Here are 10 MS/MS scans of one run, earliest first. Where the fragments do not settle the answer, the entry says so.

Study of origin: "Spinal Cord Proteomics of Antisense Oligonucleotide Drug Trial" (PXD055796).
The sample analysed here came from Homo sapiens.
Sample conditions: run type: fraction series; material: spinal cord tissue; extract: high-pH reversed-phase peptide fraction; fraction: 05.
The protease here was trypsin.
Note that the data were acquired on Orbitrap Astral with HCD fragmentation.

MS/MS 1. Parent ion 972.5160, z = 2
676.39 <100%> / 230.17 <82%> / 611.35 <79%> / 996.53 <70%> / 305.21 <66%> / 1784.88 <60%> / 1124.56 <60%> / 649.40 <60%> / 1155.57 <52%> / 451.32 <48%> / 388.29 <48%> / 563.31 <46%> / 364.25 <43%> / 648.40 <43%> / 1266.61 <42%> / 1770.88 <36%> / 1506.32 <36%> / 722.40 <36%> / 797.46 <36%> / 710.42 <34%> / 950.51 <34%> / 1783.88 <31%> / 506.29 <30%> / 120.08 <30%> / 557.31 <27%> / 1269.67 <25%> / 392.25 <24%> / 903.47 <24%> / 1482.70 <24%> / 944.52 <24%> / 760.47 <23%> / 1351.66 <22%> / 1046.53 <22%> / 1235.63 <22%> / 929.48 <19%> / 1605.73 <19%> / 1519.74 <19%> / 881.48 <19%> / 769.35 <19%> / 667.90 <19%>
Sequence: (+304.21)-SNGLIC(+57.02)GGNGVC(+57.02)K(+304.21)
Est. probability: 99%
Competing matches: none found
Modified residues: a TMTpro tag on the N-terminus, carbamidomethylation on C6, carbamidomethylation on C12 and a TMTpro tag on K13
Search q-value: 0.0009
Source protein: Integrin beta-1 (ITGB1, P05556)
Organism: Homo sapiens
Fragment matches: whole tag 305.21, a1 364.25, y1 451.32, b2 506.29, b3 563.31, y2 611.35, a4 648.40, b4 676.39, y3 710.42, y5 881.48, b8-NH3 1046.53, y8 1155.57

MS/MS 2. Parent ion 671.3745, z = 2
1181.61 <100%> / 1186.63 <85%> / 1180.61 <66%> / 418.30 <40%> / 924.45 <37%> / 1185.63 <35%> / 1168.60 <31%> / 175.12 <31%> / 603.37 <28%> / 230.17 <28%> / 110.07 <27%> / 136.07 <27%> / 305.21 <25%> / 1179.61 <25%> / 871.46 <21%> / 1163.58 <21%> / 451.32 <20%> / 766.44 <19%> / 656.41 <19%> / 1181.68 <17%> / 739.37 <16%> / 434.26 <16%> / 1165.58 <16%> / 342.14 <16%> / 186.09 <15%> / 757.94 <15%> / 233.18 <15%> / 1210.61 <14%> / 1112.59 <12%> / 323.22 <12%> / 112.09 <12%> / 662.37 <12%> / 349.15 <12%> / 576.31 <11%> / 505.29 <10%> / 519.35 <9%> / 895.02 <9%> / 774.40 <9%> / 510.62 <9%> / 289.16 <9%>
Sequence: (+304.21)-IGQYLSSNR
Est. probability: 99%
Competing matches: none found
Modified residues: a TMTpro tag on the N-terminus
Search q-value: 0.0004
Source protein: Neurofibromin (NF1, P21359)
Organism: Homo sapiens
Fragment matches: immonium R-NH3 112.09, immonium Y 136.07, y1 175.12, y2 289.16, whole tag 305.21, internal GQY 349.15, b1 418.30, y5 576.31, b3 603.37, precursor-H2O²⁺ 662.37, y6 739.37, b4 766.44, y8 924.45

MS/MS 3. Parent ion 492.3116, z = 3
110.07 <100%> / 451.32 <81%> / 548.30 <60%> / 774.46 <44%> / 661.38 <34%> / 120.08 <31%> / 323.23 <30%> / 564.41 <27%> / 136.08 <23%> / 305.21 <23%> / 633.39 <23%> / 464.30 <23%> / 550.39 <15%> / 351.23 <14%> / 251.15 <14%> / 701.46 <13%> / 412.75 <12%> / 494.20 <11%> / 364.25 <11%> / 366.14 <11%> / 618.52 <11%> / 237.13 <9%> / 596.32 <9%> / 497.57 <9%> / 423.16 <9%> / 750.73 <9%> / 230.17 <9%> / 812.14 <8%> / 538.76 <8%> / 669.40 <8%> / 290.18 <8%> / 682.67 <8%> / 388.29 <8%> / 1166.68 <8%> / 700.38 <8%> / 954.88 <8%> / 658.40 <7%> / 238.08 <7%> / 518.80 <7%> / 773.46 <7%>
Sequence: (+304.21)-NEILHLK(+304.21)
Est. probability: 45%
Competing matches: (+304.21)-NELLHLK(+304.21) 45%
Fragment matches (top candidate): immonium H 110.07, internal LH 251.15, whole tag 305.21, y3²⁺ 351.23, y1 451.32, b2 548.30, y2 564.41, a3 633.39, b3 661.38, y3 701.46, b4 774.46

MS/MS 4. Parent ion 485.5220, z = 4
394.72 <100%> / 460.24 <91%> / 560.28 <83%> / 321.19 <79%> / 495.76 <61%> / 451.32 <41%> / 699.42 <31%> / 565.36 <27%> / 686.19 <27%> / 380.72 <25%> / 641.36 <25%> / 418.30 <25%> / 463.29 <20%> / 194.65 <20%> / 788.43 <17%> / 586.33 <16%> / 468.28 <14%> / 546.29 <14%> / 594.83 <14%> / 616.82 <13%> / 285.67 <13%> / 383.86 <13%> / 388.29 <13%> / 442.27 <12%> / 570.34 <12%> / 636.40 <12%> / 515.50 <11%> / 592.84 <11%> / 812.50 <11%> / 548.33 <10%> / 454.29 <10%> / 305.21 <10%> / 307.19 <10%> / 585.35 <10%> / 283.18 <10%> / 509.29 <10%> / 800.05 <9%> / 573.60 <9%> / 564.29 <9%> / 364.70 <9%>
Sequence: (+304.21)-HQAFMAELAANK(+304.21)
Est. probability: 99%
Competing matches: none found
Modified residues: a TMTpro tag on the N-terminus and a TMTpro tag on K12
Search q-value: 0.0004
Source protein: Spectrin beta chain, non-erythrocytic 2 (SPTBN2, O15020)
Organism: Homo sapiens
Fragment matches: y2²⁺ 283.18, b2²⁺ 285.67, whole tag 305.21, b3²⁺ 321.19, b4²⁺ 394.72, b1 442.27, y1 451.32, b5²⁺ 460.24, b6²⁺ 495.76, y2-NH3 548.33, b7²⁺ 560.28, y2 565.36, b8²⁺ 616.82, y3 636.40, b3 641.36, b4 788.43

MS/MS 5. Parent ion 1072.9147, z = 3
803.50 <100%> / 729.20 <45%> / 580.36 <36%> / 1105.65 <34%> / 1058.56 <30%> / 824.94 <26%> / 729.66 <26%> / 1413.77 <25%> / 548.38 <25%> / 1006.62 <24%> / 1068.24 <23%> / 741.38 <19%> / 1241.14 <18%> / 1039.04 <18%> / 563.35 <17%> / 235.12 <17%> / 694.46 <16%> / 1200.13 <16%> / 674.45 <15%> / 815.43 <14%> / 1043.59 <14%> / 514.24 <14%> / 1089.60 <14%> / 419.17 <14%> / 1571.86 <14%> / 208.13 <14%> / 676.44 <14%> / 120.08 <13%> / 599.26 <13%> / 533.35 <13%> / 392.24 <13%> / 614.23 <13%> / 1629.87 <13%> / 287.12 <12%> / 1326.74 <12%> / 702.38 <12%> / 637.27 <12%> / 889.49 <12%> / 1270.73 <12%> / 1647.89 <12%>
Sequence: (+304.21)-SAVLQPGC(+57.02)PSVGIPHSGYVNAQLEK(+304.21)
Est. probability: 60%
Competing matches: something unlisted 40%
Fragment matches: b1 392.24, y2 580.36, b5 803.50, y12-NH3²⁺ 815.43, y7 1105.65, y12-NH3 1629.87

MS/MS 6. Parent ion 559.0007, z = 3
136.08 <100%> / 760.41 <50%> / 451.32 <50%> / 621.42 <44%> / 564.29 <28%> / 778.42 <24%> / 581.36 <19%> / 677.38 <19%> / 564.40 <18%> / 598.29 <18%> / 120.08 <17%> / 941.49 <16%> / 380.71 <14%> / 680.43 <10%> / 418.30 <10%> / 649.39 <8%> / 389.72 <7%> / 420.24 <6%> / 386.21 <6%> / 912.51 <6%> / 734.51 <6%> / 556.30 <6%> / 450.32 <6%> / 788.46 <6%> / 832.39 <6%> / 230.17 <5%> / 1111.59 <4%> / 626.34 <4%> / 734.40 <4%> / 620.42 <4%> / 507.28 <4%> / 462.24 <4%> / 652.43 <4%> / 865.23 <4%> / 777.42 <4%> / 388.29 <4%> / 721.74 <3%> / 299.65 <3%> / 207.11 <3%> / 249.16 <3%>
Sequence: (+304.21)-DSGITYLGIK(+304.21)
Est. probability: 99%
Competing matches: none found
Modified residues: a TMTpro tag on the N-terminus and a TMTpro tag on K10
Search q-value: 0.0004
Source protein: Dual specificity protein phosphatase 3 (DUSP3, P51452)
Organism: Homo sapiens
Fragment matches: immonium Y 136.08, b1 420.24, y1 451.32, b2 507.28, b3 564.29, y2 564.40, y3 621.42, a4 649.39, b4 677.38, y4 734.51, b5-H2O 760.41, b5 778.42, b6 941.49, b8 1111.59

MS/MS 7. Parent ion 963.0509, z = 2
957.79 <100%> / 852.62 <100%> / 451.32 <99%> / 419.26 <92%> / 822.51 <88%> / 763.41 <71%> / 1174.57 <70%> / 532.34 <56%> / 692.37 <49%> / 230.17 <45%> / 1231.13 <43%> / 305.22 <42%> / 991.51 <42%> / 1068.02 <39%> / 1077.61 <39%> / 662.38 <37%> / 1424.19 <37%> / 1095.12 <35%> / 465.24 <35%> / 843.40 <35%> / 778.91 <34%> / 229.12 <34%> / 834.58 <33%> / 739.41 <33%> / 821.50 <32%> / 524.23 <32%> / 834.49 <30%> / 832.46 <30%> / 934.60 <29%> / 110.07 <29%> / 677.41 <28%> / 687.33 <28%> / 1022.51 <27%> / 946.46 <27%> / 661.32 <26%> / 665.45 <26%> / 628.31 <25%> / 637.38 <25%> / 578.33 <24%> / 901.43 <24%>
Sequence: (+304.21)-NLC(+57.02)AVELPSSVK(+304.21)
Est. probability: 99%
Competing matches: none found
Modified residues: a TMTpro tag on the N-terminus, carbamidomethylation on C3 and a TMTpro tag on K12
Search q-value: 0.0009
Source protein: Sacsin (SACS, Q9NZJ4)
Organism: Homo sapiens
Fragment matches: b1 419.26, y1 451.32, b2 532.34, b3 692.37, b4 763.41, y5 821.50, y6 934.60, b6 991.51

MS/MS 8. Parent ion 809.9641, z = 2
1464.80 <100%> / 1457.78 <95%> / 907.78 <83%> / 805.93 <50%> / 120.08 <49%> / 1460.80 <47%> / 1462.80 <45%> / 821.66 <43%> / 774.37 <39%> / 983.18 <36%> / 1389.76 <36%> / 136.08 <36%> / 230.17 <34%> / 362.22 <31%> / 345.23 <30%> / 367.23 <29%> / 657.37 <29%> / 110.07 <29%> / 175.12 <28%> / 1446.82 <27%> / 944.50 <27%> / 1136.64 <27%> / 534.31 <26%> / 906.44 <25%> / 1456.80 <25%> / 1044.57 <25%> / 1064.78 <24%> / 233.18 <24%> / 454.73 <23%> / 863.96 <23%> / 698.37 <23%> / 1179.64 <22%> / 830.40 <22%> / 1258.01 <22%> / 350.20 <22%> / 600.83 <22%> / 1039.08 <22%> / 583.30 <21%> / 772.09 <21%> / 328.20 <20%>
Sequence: (+304.21)-GGGVVSVVWEGLR
Est. probability: 90%
Competing matches: none found
Modified residues: a TMTpro tag on the N-terminus
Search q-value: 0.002
Source protein: Paralemmin-3 (PALM3, A6NDB9)
Organism: Homo sapiens
Fragment matches: y1 175.12, y3-NH3 328.20, y3 345.23, y11²⁺ 600.83, y9 1044.57

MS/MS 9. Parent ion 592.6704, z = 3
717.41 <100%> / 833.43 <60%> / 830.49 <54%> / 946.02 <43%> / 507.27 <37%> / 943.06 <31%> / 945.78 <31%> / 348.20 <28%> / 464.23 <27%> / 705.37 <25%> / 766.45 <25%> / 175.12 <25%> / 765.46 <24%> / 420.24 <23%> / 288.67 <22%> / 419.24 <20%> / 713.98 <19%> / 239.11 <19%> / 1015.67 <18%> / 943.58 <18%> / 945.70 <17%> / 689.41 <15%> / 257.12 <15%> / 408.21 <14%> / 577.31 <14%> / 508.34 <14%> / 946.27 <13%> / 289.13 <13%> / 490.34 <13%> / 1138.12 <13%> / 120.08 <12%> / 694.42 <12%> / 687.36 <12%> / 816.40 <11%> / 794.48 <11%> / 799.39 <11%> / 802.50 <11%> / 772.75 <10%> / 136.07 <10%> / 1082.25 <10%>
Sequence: (+304.21)-DSPLLLQQISAMR
Est. probability: 99%
Competing matches: none found
Modified residues: a TMTpro tag on the N-terminus
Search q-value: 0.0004
Source protein: Dynactin subunit 1 (DCTN1, Q14203)
Organism: Homo sapiens
Fragment matches: y1 175.12, internal QQ 257.12, y2-NH3 289.13, y7-H2O²⁺ 408.21, b1 420.24, y4 464.23, b2 507.27, y5 577.31, y6-H2O 687.36, a4 689.41, y6 705.37, b4 717.41, a5 802.50, y7-NH3 816.40, b5 830.49, y7 833.43, b6 943.58

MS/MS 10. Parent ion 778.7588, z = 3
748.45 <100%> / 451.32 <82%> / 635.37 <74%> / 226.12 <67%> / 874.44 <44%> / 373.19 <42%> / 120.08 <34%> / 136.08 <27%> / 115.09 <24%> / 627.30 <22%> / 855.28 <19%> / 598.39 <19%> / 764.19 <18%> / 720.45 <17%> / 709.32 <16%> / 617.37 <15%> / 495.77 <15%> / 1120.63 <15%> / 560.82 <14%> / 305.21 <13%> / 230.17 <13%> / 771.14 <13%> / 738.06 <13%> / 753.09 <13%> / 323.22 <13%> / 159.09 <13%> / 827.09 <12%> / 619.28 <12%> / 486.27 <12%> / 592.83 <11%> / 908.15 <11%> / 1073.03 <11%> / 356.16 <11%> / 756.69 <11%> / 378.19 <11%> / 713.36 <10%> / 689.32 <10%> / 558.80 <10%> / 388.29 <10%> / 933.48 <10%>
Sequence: (+304.21)-TTQIPQFLLDDC(+57.02)FK(+304.21)
Est. probability: 90%
Competing matches: none found
Modified residues: a TMTpro tag on the N-terminus, carbamidomethylation on C12 and a TMTpro tag on K14
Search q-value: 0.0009
Source protein: 3'-5' RNA helicase YTHDC2 (YTHDC2, Q9H6S0)
Organism: Homo sapiens
Fragment matches: immonium F 120.08, whole tag 305.21, internal PQF 373.19, y1 451.32, internal IPQF 486.27, y2 598.39, b3 635.37, a4 720.45, b4 748.45, b7 1120.63